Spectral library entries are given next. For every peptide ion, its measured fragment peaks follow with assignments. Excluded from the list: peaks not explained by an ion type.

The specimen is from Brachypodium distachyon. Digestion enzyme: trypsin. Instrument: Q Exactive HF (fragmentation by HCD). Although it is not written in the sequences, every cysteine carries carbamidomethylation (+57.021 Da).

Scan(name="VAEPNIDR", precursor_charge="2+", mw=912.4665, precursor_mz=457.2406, MZ=np.array([143.1180, 171.1128, 173.0914, 175.1189, 201.0876, 212.1029, 272.1352, 290.1456, 300.1551, 307.6661, 517.2750, 614.3254, 725.3589, 743.3693, 814.4069]), relInt=np.array([702, 835, 115, 649, 94, 108, 193, 152, 85, 103, 101, 1000, 67, 200, 242]), ann=["a2", "b2", "AE-28 internal", "y1", "AE internal", "PN internal", "y2-18", "y2", "b3", "y5(2+)", "y4", "y5", "y6-18", "y6", "y7"])
Confidence in the match: near certain

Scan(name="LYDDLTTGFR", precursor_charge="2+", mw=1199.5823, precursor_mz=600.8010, MZ=np.array([120.0811, 136.0757, 158.0921, 175.1189, 249.1597, 277.1545, 279.0970, 322.1863, 344.1454, 379.2080, 392.1805, 394.1253, 463.2320, 480.2570, 507.2074, 581.3036, 694.3882, 809.4150, 924.4415]), relInt=np.array([87, 1000, 37, 129, 871, 188, 34, 31, 28, 56, 56, 83, 28, 149, 58, 317, 206, 207, 750]), ann=["immonium F", "immonium Y", "y1-17", "y1", "a2", "b2", "YD internal", "y2", "DDL internal", "y3", "b3", "YDD internal", "y4-17", "y4", "b4", "y5", "y6", "y7", "y8"])
Confidence in the match: near certain

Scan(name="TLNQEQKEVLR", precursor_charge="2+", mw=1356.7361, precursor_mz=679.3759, MZ=np.array([158.0914, 175.1189, 187.1442, 215.1393, 243.1086, 288.2031, 387.2722, 516.3144, 572.3096, 644.4128, 670.8562, 772.4684, 901.5112, 1029.5720, 1126.5919, 1143.6061]), relInt=np.array([79, 598, 1000, 310, 116, 101, 97, 137, 381, 107, 130, 169, 252, 149, 118, 273]), ann=["y1-17", "y1", "a2", "b2", "NQ internal", "y2", "y3", "y4", "y9(2+)", "y5", "p-17(2+)", "y6", "y7", "y8", "y9-17", "y9"])
Confidence in the match: near certain

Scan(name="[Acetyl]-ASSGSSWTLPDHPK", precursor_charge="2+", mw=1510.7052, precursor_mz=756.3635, MZ=np.array([110.0716, 129.1025, 130.0864, 147.1128, 244.1638, 270.1091, 327.1299, 345.1411, 593.3054, 706.3867, 807.4414, 993.5234]), relInt=np.array([1000, 991, 397, 648, 304, 230, 401, 233, 814, 217, 433, 283]), ann=["immonium H", "y1-18", "y1-17", "y1", "y2", "b3-18", "b4-18", "b4", "y5", "y6", "y7", "y8"])
Confidence in the match: near certain

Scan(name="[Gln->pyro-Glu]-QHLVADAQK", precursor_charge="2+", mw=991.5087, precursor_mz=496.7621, MZ=np.array([110.0716, 129.1023, 130.0865, 147.1127, 200.1023, 221.1032, 249.0981, 257.1600, 258.1437, 275.1708, 334.1857, 346.2079, 362.1821, 433.2567, 461.2462, 532.2730, 631.3403, 647.3148, 744.4271]), relInt=np.array([145, 383, 139, 222, 55, 342, 1000, 46, 76, 56, 58, 148, 479, 113, 190, 304, 236, 126, 146]), ann=["immonium H", "y1-18", "y1-17", "y1", "AQ internal", "a2", "b2", "y2-18", "y2-17", "y2", "a3", "y3", "b3", "a4", "b4", "y5", "y6", "b6", "y7"])
Confidence in the match: near certain

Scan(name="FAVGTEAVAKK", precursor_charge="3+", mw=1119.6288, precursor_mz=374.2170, MZ=np.array([120.0811, 129.1024, 130.0866, 147.1128, 191.1176, 219.1130, 275.2086, 346.2439, 516.3521, 803.4591]), relInt=np.array([1000, 524, 168, 265, 188, 134, 84, 89, 83, 125]), ann=["immonium F", "y1-18", "y1-17", "y1", "a2", "b2", "y2", "y3", "y5", "y8"])
Confidence in the match: near certain